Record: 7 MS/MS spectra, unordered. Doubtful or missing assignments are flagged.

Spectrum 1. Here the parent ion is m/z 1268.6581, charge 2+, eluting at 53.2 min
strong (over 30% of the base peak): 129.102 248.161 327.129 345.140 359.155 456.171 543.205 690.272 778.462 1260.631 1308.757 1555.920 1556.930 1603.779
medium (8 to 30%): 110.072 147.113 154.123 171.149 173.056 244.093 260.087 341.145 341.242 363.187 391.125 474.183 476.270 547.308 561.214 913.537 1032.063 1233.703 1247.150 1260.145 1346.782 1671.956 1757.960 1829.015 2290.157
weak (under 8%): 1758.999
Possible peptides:
- [Carbamyl]-EATESFASDPILYRPVAVALDTK - strong
Mods: carbamylation on the N-terminus
Share of listed intensity explained: 69%
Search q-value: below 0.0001
Taxon: Mus musculus
Identified fragments: 129.102 = y1-H2O; 147.113 = y1; 173.056 = b1; 244.093 = b2; 248.161 = y2; 327.129 = b3-H2O; 345.140 = b3; 363.187 = y3; 456.171 = b4-H2O; 474.183 = b4; 476.270 = y4; 543.205 = b5-H2O; 547.308 = y5; 561.214 = b5; 690.272 = b6-H2O; 778.462 = y14²⁺; 913.537 = y9; 1032.063 = y19²⁺; 1260.145 = parent-NH3²⁺; 1555.920 = y14; 1556.930 = y14+i; 1829.015 = y17

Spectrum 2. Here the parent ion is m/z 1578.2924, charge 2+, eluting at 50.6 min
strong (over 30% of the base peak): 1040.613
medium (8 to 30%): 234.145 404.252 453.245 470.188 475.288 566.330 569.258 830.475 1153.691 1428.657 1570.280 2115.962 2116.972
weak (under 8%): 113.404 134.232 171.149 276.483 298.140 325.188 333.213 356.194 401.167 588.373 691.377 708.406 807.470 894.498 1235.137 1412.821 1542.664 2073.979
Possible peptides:
- [Carbamyl]-EVESVTPEHC[Carbamidomethyl]IFASNTSALPINQIAAVSK - very weak
Identified fragments: 234.145 = y2; 325.188 = internal-PIN; 333.213 = y3; 356.194 = internal-INQ; 401.167 = b3; 404.252 = y4; 453.245 = internal-PINQ; 470.188 = b4-H2O; 475.288 = y5; 566.330 = internal-PINQI; 569.258 = b5-H2O; 588.373 = y6; 830.475 = y8; 1040.613 = y10; 1153.691 = y11; 1412.821 = y14; 2115.962 = b19; 2116.972 = b19+i

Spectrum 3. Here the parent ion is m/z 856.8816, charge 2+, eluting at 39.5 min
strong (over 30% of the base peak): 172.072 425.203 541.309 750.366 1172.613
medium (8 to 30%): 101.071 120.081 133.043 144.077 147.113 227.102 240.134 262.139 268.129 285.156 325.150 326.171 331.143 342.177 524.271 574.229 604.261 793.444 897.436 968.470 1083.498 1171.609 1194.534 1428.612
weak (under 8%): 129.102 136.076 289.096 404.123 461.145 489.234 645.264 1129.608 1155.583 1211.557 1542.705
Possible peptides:
- [Carbamyl]-QLGC[Carbamidomethyl]QDAFPEVYDK - strong
Mods: carbamylation on the N-terminus and carbamidomethylation on C4
Share of listed intensity explained: 77%
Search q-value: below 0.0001
Taxon: Mus musculus
Identified fragments: 101.071 = imm(Q); 120.081 = imm(F); 129.102 = y1-H2O; 133.043 = imm(C(cam)); 136.076 = imm(Y); 144.077 = a1; 147.113 = y1; 172.072 = b1; 227.102 = internal-PE; 262.139 = y2; 268.129 = b2-NH3; 285.156 = b2; 289.096 = internal-C[Carbamidomethyl]Q; 325.150 = b3-NH3; 326.171 = internal-PEV; 331.143 = internal-LGC[Carbamidomethyl]; 342.177 = b3; 404.123 = internal-C[Carbamidomethyl]QD; 425.203 = y3; 461.145 = internal-GC[Carbamidomethyl]QD; 489.234 = internal-PEVY; 524.271 = y4; 604.261 = internal-PEVYD; 750.366 = y6; 897.436 = y7; 968.470 = y8; 1083.498 = y9; 1194.534 = y10-NH3; 1211.557 = y10; 1428.612 = y12

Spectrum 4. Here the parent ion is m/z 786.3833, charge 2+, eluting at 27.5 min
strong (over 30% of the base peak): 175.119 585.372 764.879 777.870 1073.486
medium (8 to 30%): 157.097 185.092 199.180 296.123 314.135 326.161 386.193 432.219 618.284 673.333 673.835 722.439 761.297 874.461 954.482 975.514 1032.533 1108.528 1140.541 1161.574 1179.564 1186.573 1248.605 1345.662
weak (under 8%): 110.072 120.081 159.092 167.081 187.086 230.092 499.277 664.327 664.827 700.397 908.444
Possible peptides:
- [Carbamyl]-WRLPTQEGEQER - strong
Mods: carbamylation on the N-terminus
Share of listed intensity explained: 29%
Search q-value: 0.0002
Taxon: Mus musculus
Identified fragments: 159.092 = imm(W); 175.119 = y1; 230.092 = b1; 386.193 = b2; 432.219 = y3; 499.277 = b3; 618.284 = y5; 777.870 = parent-NH3²⁺; 954.482 = b7; 1073.486 = y9; 1140.541 = b9; 1186.573 = y10

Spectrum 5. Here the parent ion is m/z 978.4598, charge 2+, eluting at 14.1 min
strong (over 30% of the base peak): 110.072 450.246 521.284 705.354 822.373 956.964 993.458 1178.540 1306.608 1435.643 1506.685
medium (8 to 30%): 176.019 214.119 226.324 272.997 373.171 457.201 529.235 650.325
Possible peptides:
- [Carbamyl]-GLVHAEQGQGSGSPTGSSTR - weak
Identified fragments: 110.072 = imm(H); 214.119 = b2; 450.246 = b4; 521.284 = b5; 650.325 = b6; 705.354 = y7; 822.373 = y17²⁺; 993.458 = y11; 1178.540 = y13; 1306.608 = y14; 1435.643 = y15; 1506.685 = b16

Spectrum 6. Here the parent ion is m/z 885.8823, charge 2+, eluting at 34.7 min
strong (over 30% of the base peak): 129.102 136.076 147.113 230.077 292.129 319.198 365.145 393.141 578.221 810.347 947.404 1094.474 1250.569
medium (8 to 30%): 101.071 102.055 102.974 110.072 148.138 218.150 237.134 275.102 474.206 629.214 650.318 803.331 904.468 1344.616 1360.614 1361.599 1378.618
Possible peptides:
- [Carbamyl]-GEYQGVFHC[Carbamidomethyl]AMETAK - strong
Mods: carbamylation on the N-terminus and carbamidomethylation on C9
Share of listed intensity explained: 91%
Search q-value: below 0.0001
Taxon: Mus musculus
Identified fragments: 101.071 = imm(Q); 102.055 = imm(E); 110.072 = imm(H); 129.102 = y1-H2O; 136.076 = imm(Y); 147.113 = y1; 218.150 = y2; 230.077 = b2; 292.129 = internal-YQ; 319.198 = y3; 365.145 = a3; 393.141 = b3; 474.206 = y8²⁺; 578.221 = b5; 650.318 = y6; 810.347 = y7; 947.404 = y8; 1094.474 = y9; 1250.569 = y11; 1360.614 = y12-H2O; 1361.599 = y12-NH3; 1378.618 = y12

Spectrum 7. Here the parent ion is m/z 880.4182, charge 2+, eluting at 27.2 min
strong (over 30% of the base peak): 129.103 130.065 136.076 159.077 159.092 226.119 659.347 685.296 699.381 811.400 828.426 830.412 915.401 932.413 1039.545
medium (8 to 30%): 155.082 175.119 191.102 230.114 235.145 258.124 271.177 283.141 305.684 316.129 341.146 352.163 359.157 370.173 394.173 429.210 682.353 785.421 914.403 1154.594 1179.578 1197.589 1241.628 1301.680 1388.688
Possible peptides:
- [Carbamyl]-KVSNGAVEPQGSWEGTA - very weak
Identified fragments: 159.077 = internal-GT; 159.092 = imm(W); 191.102 = y2; 226.119 = internal-PQ; 230.114 = y3-H2O; 271.177 = b2; 283.141 = internal-PQG; 316.129 = internal-WE; 359.157 = y4-H2O; 370.173 = internal-PQGS; 682.353 = b7-NH3; 685.296 = internal-PQGSWE; 699.381 = b7; 811.400 = b8-NH3; 828.426 = b8; 914.403 = y9-H2O; 932.413 = y9; 1179.578 = b12-H2O; 1197.589 = b12

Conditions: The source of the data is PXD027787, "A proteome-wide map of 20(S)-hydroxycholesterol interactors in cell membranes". Organism of origin: Mus musculus. Sample details: strain: NIH3T3; material: cell lysate; extract: biotinylated 20(S)-hydroxycholesterol probe pulldown. Proteolysis was carried out with trypsin. Fragmentation used: HCD.